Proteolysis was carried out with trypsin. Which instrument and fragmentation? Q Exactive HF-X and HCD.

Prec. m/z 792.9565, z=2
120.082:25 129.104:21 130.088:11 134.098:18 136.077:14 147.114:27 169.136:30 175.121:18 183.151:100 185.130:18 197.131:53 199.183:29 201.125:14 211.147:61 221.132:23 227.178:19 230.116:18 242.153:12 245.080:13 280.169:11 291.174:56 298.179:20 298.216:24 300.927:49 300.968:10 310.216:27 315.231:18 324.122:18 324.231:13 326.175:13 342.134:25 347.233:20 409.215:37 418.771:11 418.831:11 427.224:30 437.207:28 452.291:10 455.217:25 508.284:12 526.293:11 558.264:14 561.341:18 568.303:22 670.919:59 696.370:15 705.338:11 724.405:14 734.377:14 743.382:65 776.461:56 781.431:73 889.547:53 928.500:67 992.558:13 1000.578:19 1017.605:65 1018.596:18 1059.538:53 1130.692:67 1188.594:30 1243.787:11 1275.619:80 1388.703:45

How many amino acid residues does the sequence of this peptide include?
Residue count: 14.

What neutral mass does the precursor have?
1583.898 Da, i.e. (m/z − 1.00728) × 2.

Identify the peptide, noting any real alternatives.
* EDPILQITQTVSLK, probability 99%

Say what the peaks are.
1130.69 y10; 1017.61 y9; 670.92 y12 2+; 776.46 y7; 889.55 y8; 427.22 a4; 437.21 b4-H2O; 147.11 y1; 342.13 b3; 455.22 b4; 568.30 b5; 129.10 y1-H2O; 347.23 y3; 1000.58 y9-NH3; 324.12 b3-H2O; 696.37 b6; 326.18 int. DPI; 324.23 int. PIL; 245.08 b2; 130.09 y1-NH3; 1243.79 y11; 452.29 int. PILQ
Probable co-eluting peptide: VPLSEMFGYATTLR [z=2] - 175.12 y1; 197.13 b2; 310.22 b3; 526.29 b5; 561.34 y5; 724.41 y6; 781.43 y7; 928.50 y8; 1059.54 y9; 1188.59 y10; 1275.62 y11; 1388.70 y12